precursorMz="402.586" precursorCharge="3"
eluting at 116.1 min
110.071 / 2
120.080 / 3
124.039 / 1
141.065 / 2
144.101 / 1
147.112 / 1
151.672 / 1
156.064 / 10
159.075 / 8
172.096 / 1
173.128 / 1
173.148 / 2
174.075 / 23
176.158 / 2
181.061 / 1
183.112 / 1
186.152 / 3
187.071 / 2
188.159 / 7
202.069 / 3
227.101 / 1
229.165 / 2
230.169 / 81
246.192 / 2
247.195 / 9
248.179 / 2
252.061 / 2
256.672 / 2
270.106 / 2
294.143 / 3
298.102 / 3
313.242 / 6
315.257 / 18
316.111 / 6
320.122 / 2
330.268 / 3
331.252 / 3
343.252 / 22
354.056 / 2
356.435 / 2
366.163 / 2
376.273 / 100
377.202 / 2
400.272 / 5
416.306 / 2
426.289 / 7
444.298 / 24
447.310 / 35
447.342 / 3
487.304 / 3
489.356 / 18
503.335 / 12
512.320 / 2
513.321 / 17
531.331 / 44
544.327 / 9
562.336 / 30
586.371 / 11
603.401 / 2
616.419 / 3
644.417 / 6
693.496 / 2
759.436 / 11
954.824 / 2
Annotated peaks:
int. DA-CO: 159.08
int. DA: 187.07
whole tag: 230.17
a1: 315.26
b1: 343.25
y1: 376.27
a2: 416.31
b2-H2O: 426.29
b2: 444.30
y2: 447.31
a3: 503.34
b3-H2O: 513.32
b3: 531.33
y3-H2O: 544.33
y3: 562.34
a4: 616.42
b4: 644.42
b5: 759.44
Putative peptide: [+229.1629]-ITSLDAK[+229.1629] (prob. 98%)
Modified residues: a TMT 6/10/11-plex tag on the N-terminus and a TMT 6/10/11-plex tag on K7 | Formula: C48[13C]8H98N10[15N]2O16 | Neutral mass: 1204.736 Da | Order taken from the database: none

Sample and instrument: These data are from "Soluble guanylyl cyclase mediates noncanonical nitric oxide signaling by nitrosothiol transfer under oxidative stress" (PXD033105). Species listed for the study: Mus musculus and Rattus norvegicus. Digestion was done with trypsin. MS used: Q Exactive HF.